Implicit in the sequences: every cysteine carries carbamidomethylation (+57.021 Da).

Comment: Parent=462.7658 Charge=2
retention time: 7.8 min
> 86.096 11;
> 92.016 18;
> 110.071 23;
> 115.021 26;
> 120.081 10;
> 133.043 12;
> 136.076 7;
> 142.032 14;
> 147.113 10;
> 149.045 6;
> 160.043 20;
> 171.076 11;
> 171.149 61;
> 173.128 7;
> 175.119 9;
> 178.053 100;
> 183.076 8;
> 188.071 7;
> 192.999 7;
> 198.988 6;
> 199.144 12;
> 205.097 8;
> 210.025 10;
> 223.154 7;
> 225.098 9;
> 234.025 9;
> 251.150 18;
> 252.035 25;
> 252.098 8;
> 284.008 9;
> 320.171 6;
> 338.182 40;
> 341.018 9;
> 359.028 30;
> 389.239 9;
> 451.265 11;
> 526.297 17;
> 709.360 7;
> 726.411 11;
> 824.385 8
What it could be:
1) SHILEGLR - 30%
2) none of these - 70%
Observed mass: 923.517 Da
Fragment matches:
immonium L/I 86.096
immonium H 110.071
y1 175.119
b2 225.098
b3-H2O 320.171
b3 338.182
b4 451.265

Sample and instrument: The sample derives from Homo sapiens. Conditions of this sample: material: conditioned medium; strain: follower subpopulation. Cleavage enzyme: trypsin. Acquisition details: instrument Thermo Orbitrap Fusion Lumos Tribrid, fragmentation HCD.